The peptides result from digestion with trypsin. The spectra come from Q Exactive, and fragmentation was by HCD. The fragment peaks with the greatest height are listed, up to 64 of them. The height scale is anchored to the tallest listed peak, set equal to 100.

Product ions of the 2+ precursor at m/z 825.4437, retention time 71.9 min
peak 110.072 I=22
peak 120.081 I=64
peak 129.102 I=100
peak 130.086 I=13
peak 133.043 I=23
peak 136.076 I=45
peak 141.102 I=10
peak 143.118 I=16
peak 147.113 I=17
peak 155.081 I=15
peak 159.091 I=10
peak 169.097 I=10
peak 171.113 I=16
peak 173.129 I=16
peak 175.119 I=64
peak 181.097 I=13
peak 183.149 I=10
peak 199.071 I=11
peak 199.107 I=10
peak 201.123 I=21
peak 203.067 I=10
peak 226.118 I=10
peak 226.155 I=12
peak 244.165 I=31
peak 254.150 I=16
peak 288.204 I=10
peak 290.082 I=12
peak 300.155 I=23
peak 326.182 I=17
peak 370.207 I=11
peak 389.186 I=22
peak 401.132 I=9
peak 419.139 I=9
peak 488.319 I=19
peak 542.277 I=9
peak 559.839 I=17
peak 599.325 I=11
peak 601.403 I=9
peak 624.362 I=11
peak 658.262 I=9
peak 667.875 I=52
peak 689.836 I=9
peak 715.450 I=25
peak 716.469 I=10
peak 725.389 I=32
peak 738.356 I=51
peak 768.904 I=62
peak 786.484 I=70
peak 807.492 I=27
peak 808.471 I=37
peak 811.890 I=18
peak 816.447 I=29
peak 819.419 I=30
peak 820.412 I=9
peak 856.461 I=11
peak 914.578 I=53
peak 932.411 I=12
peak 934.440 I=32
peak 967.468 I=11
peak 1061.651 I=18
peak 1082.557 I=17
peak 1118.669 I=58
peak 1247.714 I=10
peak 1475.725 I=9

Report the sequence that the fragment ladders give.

The neutral mass of the precursor (m/z 825.4437, 2+) is 1648.873 Da.

y series read C-terminus first; origin at water plus a proton (19.018):
y1 175.119: +156.101 = R
y2 288.204: +113.085 = L/I
y4 488.319: +200.115 = a gap that fits L/I + S, or T + V (order open)
y5 601.403: +113.084 = L/I
y6 715.450: +114.047 = N
y7 786.484: +71.034 = A
y8 914.578: +128.094 = K
y9 1061.651: +147.073 = F
y10 1118.669: +57.018 = G
y11 1247.714: +129.045 = E
Gap between the last y ion and the whole peptide (MH+): 402.17 = an unresolved gap

The steps fix {402.17}EGFKANL{200.115}LR, where a mass stands for residues that they leave open. L is written for L/I.

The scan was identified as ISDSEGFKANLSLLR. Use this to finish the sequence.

402.17: ISDS, 402.175 by calculation
200.115: SL, 200.116 by calculation
Total: 1648.878 Da calculated, 1648.873 Da from the precursor.

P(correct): 0.99
Fragment ions:
mz,ion
120.081,imm. F
173.129,a2
175.119,y1
201.123,b2
203.067,int(SD)
288.204,y2
419.139,int(SDSE)
488.319,y4
559.839,y10++
601.403,y5
624.362,y11++
667.875,y12++
715.450,y6
725.389,y13++
768.904,y14++
786.484,y7
816.447,precursor-H2O++
914.578,y8
1061.651,y9
1118.669,y10
1247.714,y11